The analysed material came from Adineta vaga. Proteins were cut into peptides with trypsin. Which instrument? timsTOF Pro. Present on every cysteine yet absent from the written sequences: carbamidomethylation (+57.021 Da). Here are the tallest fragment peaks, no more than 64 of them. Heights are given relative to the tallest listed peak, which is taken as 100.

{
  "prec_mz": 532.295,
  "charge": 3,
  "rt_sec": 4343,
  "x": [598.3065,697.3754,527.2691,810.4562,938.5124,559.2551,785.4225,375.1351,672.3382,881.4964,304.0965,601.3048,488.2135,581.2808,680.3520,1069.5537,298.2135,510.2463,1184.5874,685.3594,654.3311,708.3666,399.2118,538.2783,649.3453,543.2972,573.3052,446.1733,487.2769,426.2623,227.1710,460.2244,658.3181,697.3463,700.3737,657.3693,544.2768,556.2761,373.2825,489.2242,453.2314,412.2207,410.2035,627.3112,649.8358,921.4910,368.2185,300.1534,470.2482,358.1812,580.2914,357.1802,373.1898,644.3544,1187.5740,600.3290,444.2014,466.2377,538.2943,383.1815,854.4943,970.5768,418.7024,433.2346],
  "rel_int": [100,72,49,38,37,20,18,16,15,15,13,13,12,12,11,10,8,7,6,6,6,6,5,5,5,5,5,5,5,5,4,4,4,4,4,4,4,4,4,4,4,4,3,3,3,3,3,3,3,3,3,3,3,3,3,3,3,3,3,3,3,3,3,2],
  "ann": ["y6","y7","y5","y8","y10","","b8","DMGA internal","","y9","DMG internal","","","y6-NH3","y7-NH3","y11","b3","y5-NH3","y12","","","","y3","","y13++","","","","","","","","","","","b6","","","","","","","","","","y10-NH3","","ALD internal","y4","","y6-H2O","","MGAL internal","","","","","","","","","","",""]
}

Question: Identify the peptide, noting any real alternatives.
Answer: LIALDMGALVAGASHR (99%)